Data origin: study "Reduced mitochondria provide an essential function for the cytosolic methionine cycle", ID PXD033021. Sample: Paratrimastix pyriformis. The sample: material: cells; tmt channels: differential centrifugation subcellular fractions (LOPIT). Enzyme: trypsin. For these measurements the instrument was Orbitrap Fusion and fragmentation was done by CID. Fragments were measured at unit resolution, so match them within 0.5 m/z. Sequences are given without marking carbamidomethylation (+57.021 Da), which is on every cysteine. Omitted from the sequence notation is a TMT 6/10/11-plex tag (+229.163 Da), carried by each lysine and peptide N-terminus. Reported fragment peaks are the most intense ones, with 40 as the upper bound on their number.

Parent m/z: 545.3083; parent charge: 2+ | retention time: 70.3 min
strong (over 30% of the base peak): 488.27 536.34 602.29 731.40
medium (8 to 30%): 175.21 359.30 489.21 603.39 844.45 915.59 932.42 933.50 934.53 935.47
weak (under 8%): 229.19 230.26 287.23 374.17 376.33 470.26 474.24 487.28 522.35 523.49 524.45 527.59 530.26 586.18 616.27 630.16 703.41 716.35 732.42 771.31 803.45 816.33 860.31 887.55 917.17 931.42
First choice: GSLDELAR [firm]
Modified residues: only the fixed ones; Monoisotopic mass: 1088.6029 Da; Matched intensity: 75%
Labelled peaks: y(1) (175.21), y(2)-17 (229.19), b(1) (287.23), y(3) (359.30), b(2) (374.17), b(3) (487.28), y(4) (488.27), y(4) M+1 (489.21), p-18(2+) (536.34), b(4) (602.29), a(5) (703.41), y(6) (716.35), b(5) (731.40), b(5) M+1 (732.42), y(7) (803.45), b(6) (844.45), a(7) (887.55), b(7) (915.59)